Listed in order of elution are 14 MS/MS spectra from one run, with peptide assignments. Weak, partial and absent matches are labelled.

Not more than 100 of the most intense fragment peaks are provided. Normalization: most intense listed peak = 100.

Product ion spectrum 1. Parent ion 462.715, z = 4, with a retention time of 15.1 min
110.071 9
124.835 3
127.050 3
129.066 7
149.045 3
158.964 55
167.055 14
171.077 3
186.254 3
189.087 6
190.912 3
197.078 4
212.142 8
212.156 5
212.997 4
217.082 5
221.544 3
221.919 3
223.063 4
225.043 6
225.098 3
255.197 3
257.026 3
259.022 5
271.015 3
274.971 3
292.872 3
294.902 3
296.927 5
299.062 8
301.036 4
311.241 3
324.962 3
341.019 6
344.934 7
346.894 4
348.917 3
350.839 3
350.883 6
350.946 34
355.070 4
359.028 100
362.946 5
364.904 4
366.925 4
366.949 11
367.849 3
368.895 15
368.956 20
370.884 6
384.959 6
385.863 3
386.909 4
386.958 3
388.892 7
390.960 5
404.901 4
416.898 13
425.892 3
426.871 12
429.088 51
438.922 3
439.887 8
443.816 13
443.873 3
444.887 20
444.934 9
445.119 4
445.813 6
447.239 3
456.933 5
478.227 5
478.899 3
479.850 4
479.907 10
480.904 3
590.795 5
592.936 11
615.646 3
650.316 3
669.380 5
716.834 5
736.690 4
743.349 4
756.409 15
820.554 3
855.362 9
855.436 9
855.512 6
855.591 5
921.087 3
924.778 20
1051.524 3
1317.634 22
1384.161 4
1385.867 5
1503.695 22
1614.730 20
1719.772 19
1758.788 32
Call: AGSEADHEGTHSTKRGHA
Estimated confidence: 99%
Modified residues: none; Calculated mass: 1846.8306 Da
Identified fragments: 1758.788: b17, 1503.695: y14, 1317.634: y12, 1614.730: y15-18, 1719.772: y16, 756.409: y7, 592.936: y17^3+, 110.071: Imm-H, 439.887: y12^3+, 129.066: b2, 716.834: y13^2+, 669.380: y6, 478.227: y13^3+, 590.795: y11^2+, 743.349: y14-18^2+, 1051.524: y10, 650.316: y12-18^2+, 447.239: y8^2+

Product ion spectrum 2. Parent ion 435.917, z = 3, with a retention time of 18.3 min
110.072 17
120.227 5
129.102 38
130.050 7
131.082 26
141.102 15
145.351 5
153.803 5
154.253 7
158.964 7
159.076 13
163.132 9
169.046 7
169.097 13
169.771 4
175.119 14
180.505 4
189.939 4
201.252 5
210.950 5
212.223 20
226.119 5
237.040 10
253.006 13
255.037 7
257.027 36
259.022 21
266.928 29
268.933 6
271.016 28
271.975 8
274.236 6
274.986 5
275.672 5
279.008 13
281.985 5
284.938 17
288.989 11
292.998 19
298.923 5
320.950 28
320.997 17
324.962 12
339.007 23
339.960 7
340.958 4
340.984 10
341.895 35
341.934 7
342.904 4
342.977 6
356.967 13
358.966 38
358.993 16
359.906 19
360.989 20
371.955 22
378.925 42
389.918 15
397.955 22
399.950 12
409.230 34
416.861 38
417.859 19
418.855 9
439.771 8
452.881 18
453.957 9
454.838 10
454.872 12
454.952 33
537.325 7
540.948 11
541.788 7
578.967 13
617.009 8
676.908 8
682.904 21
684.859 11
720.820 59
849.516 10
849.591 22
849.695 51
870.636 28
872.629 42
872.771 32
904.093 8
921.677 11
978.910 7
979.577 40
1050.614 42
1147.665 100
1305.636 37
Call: SAPATGGVKKPHR
Estimated confidence: 99%
Modified residues: none; Calculated mass: 1304.7313 Da
Identified fragments: 1147.665: y11, 1050.614: y10, 979.577: y9, 409.230: y3, 131.082: a2, 110.072: Imm-H, 175.119: y1, 159.076: b2, 439.771: y8^2+, 537.325: y4

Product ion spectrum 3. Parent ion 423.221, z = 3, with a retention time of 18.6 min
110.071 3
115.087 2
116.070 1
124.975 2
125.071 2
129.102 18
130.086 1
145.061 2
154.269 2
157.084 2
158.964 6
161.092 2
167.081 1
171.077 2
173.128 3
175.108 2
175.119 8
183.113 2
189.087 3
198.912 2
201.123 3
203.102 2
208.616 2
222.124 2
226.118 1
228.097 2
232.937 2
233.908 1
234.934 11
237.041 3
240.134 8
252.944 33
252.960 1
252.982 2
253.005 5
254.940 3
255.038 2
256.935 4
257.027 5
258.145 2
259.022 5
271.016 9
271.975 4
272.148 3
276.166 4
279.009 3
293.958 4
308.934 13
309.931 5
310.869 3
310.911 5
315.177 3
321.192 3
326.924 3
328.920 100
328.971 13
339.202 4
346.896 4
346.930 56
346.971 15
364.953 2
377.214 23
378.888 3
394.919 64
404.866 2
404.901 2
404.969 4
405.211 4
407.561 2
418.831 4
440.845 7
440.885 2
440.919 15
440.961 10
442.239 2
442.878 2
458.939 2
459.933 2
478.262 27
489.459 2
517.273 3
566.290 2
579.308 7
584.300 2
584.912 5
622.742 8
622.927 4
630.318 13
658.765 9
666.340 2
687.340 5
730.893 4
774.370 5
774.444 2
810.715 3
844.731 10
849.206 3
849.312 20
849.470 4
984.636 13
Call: EKVTSGSTTTTR
Estimated confidence: 90%
Modified residues: none; Calculated mass: 1266.6416 Da
Identified fragments: 478.262: y4, 377.214: y3, 240.134: b2-18, 175.119: y1, 579.308: y5, 276.166: y2, 339.202: b3-18, 258.145: b2, 666.340: y6, 584.300: b6-18

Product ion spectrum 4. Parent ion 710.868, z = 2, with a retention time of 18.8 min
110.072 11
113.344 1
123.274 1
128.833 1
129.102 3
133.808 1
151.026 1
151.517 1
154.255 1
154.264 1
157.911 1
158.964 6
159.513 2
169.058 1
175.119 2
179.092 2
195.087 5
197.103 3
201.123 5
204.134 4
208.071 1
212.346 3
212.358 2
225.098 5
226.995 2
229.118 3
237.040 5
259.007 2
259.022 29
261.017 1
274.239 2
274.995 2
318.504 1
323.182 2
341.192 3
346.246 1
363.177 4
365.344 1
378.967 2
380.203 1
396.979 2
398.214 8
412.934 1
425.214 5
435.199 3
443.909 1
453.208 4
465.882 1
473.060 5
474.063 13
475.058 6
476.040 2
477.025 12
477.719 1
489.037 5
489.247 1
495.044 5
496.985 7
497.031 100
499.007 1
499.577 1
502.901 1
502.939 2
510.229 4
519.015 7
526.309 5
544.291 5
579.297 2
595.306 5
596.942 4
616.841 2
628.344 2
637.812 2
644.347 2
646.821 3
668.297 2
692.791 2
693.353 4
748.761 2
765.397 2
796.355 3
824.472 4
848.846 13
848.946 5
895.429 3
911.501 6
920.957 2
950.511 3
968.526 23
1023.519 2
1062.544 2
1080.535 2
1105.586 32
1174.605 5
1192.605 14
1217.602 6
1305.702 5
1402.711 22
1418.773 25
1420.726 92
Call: DLSHGSAQVKGHGK
Estimated confidence: 99%
Modified residues: none; Calculated mass: 1419.7219 Da
Identified fragments: 1420.726: prec, 1105.586: y11, 968.526: y10, 1192.605: y12, 110.072: Imm-H, 398.214: y4, 1217.602: b12, 911.501: y9, 1305.702: y13, 201.123: a2, 526.309: y5, 425.214: a4, 1174.605: y12-18, 544.291: y11-18^2+, 824.472: y8, 204.134: y2, 453.208: b4, 510.229: b5, 341.192: y3, 796.355: b8, 950.511: y10-18, 895.429: b9, 129.102: y1-18, 435.199: b4-18, 229.118: b2, 637.812: b13^2+, 1023.519: b10, 644.347: y13-18^2+, 1080.535: b11, 668.297: b7, 323.182: y3-18, 380.203: y4-18

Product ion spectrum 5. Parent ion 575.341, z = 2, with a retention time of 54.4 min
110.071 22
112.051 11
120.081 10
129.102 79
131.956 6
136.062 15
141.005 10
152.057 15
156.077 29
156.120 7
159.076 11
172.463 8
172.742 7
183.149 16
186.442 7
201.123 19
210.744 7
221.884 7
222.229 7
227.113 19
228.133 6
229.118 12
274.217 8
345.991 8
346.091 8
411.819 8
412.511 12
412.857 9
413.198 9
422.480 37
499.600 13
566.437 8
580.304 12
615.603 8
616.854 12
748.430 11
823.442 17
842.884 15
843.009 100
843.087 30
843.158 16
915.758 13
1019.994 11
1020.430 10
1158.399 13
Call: KVVAGVANALAH
Estimated confidence: 90%
Modified residues: none; Calculated mass: 1148.6666 Da
Identified fragments: 156.077: y1, 110.071: Imm-H, 227.113: y2, 823.442: y9

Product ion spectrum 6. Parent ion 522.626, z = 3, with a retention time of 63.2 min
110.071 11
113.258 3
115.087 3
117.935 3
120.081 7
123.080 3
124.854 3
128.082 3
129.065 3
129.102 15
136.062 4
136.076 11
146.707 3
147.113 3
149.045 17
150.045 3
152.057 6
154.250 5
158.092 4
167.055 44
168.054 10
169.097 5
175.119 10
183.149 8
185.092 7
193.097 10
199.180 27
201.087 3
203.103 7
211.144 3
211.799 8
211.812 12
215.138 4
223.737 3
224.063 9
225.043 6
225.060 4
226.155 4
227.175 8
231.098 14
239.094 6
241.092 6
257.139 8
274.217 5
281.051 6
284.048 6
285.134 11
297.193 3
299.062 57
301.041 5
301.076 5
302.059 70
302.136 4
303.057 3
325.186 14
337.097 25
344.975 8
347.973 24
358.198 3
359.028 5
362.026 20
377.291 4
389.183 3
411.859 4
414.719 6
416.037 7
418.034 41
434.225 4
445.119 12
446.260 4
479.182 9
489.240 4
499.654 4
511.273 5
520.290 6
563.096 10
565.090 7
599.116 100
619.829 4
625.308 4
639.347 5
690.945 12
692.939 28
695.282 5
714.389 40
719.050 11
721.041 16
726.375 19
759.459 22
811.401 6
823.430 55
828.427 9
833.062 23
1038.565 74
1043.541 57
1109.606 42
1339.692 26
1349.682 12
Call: LLTEAPLNPKANRE
Estimated confidence: 99%
Modified residues: none; Calculated mass: 1564.8573 Da
Identified fragments: 1038.565: y9, 1109.606: y10, 714.389: y6, 199.180: a2, 1339.692: y12, 828.427: y7, 227.175: b2, 414.719: y7^2+, 811.401: y7-17, 511.273: y9-17^2+, 489.240: y4, 619.829: y11^2+

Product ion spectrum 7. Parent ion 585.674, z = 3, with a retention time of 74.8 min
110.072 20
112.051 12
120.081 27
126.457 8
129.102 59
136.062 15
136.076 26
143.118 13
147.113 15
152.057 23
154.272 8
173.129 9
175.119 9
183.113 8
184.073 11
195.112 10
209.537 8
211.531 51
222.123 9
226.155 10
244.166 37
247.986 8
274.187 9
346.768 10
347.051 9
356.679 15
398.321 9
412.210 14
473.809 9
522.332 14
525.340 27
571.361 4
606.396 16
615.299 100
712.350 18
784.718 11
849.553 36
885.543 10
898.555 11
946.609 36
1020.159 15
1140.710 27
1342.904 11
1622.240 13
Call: KEEEVPPPPKVPALPK
Estimated confidence: 90%
Modified residues: none; Calculated mass: 1753.9978 Da
Identified fragments: 615.299: b5, 129.102: y1-18, 244.166: y2, 946.609: y9, 849.553: y8, 1140.710: y11, 525.340: y5, 712.350: b6, 606.396: int PKVPAL, 356.679: b6^2+, 147.113: y1, 522.332: y10^2+, 195.112: int PP, 226.155: y2-18, 473.809: y9^2+

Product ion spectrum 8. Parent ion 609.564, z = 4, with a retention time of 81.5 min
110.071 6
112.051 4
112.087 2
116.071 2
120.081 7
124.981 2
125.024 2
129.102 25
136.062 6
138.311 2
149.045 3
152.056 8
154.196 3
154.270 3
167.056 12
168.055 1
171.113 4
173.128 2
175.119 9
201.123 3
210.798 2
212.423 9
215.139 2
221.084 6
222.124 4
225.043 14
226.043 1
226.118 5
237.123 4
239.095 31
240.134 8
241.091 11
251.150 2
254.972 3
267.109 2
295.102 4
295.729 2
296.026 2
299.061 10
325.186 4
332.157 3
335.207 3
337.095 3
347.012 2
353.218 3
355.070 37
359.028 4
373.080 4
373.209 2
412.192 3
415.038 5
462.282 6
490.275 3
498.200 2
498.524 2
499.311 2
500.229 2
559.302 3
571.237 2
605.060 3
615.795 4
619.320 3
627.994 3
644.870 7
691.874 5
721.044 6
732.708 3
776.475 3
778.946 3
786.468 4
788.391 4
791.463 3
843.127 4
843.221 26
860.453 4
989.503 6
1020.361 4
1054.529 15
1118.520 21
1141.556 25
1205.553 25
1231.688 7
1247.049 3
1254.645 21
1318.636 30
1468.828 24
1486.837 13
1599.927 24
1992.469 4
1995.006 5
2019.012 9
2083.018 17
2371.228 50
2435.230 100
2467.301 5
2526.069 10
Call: [Gln->pyro-Glu]-QKLHELQEKLSPLGEEM[Oxidation]RDR
Estimated confidence: 99%
Modified residues: cyclisation to pyroglutamate on the N-terminus and oxidation on M17; Calculated mass: 2434.2275 Da
Identified fragments: 2435.230: prec, 1318.636: y11, 1205.553: y10, 1141.556: y10-64, 1254.645: y11-64, 1118.520: y9, 2083.018: y17, 1054.529: y9-64, 175.119: y1, 2019.012: y17-64, 240.134: b2, 989.503: b8, 462.282: a4, 110.071: Imm-H, 788.391: y13^2+, 860.453: b7, 222.124: b2-18, 619.320: b5, 559.302: b9^2+, 353.218: b3, 335.207: b3-18, 605.060: prec-18^4+, 490.275: b4, 732.708: y18^3+, 373.209: b9^3+, 112.087: Imm-R-17

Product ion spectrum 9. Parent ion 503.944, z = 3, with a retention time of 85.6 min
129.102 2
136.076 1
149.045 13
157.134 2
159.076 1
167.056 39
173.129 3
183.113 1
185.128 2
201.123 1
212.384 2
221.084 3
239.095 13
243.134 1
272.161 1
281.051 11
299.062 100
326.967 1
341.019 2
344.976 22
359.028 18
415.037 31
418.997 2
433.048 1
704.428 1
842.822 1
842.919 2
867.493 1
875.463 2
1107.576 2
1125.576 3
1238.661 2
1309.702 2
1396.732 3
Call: LSALEEYTKKLNT
Estimated confidence: 90%
Modified residues: none; Calculated mass: 1508.8086 Da
Identified fragments: 1125.576: y9, 1396.732: y12, 173.129: a2, 1238.661: y10, 1309.702: y11, 1107.576: y9-18, 201.123: b2, 867.493: y7, 272.161: b3, 136.076: Imm-Y, 704.428: y6, 183.113: b2-18

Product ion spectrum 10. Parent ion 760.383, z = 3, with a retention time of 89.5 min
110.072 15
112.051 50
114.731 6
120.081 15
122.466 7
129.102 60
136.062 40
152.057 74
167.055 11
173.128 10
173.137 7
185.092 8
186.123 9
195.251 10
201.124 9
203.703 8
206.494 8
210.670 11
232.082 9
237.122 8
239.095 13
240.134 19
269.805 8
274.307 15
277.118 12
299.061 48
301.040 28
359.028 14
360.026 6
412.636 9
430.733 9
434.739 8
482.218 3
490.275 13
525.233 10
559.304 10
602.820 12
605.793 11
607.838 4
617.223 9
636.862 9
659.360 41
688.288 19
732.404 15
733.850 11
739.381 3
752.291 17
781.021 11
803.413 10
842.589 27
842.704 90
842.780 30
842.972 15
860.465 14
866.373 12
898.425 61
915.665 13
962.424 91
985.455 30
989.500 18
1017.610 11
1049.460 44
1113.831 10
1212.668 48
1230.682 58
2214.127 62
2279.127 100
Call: [Gln->pyro-Glu]-QKLHELQEKLSPLGEEM[Oxidation]RD
Estimated confidence: 99%
Modified residues: cyclisation to pyroglutamate on the N-terminus and oxidation on M17; Calculated mass: 2278.1263 Da
Identified fragments: 2279.127: prec, 962.424: y8, 898.425: y8-64, 1230.682: b10, 1212.668: b10-18, 1049.460: y9, 659.360: b11^2+, 985.455: y9-64, 240.134: b2, 688.288: y6-64, 989.500: b8, 752.291: y6, 732.404: b6, 110.072: Imm-H, 860.465: b7, 490.275: b4, 559.304: b9^2+, 525.233: y9^2+, 430.733: b7^2+

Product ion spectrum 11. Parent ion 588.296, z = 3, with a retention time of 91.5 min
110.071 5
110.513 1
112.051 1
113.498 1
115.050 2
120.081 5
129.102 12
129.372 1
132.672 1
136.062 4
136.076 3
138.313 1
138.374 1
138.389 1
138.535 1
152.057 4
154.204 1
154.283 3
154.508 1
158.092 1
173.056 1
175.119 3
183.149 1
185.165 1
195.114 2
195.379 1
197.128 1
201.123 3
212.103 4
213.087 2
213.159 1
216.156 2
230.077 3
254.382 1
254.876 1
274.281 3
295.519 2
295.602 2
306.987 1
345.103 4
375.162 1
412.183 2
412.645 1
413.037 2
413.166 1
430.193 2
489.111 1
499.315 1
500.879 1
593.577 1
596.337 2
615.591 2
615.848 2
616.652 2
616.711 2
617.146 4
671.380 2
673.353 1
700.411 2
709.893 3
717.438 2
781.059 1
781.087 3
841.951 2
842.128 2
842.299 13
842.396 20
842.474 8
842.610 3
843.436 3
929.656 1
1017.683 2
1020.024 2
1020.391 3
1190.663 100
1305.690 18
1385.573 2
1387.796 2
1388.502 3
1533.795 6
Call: GGDDLDPNYVLSSRVR
Estimated confidence: 90%
Modified residues: none; Calculated mass: 1761.8646 Da
Identified fragments: 1190.663: y10, 1305.690: y11, 1533.795: y13, 345.103: b4, 212.103: int PN, 201.123: int LS, 136.076: Imm-Y, 230.077: b3, 175.119: y1, 709.893: y12^2+, 213.087: int DP, 700.411: y6-17, 115.050: b2, 717.438: y6, 499.315: y4-18, 185.165: int VL-28, 173.056: int GD, 158.092: y1-17, 213.159: int VL

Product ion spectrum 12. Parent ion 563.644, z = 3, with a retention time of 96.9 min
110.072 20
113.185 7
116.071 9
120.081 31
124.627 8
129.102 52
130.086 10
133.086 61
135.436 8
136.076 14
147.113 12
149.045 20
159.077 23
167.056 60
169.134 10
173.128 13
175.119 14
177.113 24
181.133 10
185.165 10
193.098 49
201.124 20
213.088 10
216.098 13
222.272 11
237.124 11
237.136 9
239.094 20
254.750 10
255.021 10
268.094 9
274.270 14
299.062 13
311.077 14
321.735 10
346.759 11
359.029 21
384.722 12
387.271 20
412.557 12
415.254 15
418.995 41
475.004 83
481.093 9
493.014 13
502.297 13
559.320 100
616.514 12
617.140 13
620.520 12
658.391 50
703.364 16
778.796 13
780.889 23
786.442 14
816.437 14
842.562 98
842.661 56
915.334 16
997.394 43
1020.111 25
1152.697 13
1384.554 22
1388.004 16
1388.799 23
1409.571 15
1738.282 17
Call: TGDSKITLSQVGDVLR
Estimated confidence: 99%
Modified residues: none; Calculated mass: 1687.9105 Da
Identified fragments: 559.320: y5, 658.391: y6, 159.077: b2, 387.271: y3, 703.364: b7, 816.437: b8, 786.442: y7, 175.119: y1, 502.297: y4, 384.722: y7-18^2+

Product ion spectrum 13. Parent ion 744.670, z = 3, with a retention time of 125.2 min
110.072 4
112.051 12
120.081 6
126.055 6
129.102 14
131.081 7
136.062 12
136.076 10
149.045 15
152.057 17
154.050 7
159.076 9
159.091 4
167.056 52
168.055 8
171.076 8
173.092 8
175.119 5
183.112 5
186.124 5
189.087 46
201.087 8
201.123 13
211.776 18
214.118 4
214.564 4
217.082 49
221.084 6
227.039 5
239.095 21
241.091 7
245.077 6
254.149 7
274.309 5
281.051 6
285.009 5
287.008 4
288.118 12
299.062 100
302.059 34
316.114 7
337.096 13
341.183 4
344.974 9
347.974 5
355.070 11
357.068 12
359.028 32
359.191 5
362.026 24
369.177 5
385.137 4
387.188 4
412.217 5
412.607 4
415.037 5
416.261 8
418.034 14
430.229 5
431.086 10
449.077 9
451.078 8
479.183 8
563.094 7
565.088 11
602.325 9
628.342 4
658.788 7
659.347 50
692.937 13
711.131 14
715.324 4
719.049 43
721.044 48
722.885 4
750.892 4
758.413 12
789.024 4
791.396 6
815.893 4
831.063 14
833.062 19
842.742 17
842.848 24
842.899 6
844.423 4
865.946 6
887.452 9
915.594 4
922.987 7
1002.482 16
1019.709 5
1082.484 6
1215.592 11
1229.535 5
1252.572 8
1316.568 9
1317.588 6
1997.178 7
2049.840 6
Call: SEAEDASLLSFMQGYM[Oxidation]KHAT
Estimated confidence: 50%
Other contenders: SEAEDASLLSFM[Oxidation]QGYMKHAT (confidence 40%)
These differ only in where the modification sits.
Identified fragments (best match): 217.082: b2, 189.087: a2, 288.118: b3, 136.076: Imm-Y, 1316.568: y11, 173.092: y2-18, 1252.572: y11-64, 658.788: y11^2+, 120.081: Imm-F, 1082.484: y9, 1229.535: y10, 715.324: y12^2+, 110.072: Imm-H

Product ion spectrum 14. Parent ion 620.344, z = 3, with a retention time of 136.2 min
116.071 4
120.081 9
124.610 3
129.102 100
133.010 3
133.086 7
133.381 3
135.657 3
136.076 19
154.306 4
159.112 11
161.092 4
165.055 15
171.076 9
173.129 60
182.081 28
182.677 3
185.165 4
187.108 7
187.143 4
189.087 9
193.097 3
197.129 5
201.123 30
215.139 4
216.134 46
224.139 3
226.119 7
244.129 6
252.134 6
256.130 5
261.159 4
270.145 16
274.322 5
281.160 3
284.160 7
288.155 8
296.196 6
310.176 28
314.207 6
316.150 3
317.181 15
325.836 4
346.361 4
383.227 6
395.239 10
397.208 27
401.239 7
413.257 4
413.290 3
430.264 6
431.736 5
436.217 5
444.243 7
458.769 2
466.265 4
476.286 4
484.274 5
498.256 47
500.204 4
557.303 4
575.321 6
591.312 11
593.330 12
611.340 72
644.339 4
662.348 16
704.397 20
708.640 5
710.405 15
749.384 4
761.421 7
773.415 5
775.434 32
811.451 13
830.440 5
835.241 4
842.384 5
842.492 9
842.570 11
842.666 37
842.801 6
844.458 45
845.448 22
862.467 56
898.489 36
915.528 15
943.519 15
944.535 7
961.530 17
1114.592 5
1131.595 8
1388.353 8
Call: SLDKFLASVSTVLTSKY
Estimated confidence: 99%
Modified residues: none; Calculated mass: 1858.0088 Da
Identified fragments: 611.340: y5, 173.129: a2, 862.467: b8, 498.256: y4, 216.134: int SK, 844.458: b8-18, 898.489: y8, 775.434: b7, 201.123: b2, 182.081: y1, 310.176: y2, 397.208: y3, 704.397: b6, 136.076: Imm-Y, 961.530: b9, 943.519: b9-18, 317.181: int TSK, 710.405: y6, 811.451: y7, 593.330: y5-18, 591.312: b5, 159.112: int SV-28, 120.081: Imm-F, 189.087: int ST, 171.076: int ST-18, 1131.595: b11-18, 288.155: a3, 401.239: int STVL, 444.243: b4, 187.108: int SV, 296.196: int TVL-18, 430.264: int LTSK, 314.207: int TVL, 244.129: int DK, 431.736: b8^2+, 197.129: int LT-18, 187.143: int LT-28, 215.139: int LT, 161.092: int ST-28, 261.159: int FL, 316.150: b3

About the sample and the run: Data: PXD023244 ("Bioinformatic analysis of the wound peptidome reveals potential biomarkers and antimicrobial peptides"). Origin (species): Homo sapiens. The study characterizes the low molecular weight peptidome of human wound fluids (sterile acute drainage fluid after mastectomy, and dressing fluid from non-infected and infected facial skin graft wounds) to find biomarkers and antimicrobial peptides. Sample preparation did not include digestion with a protease.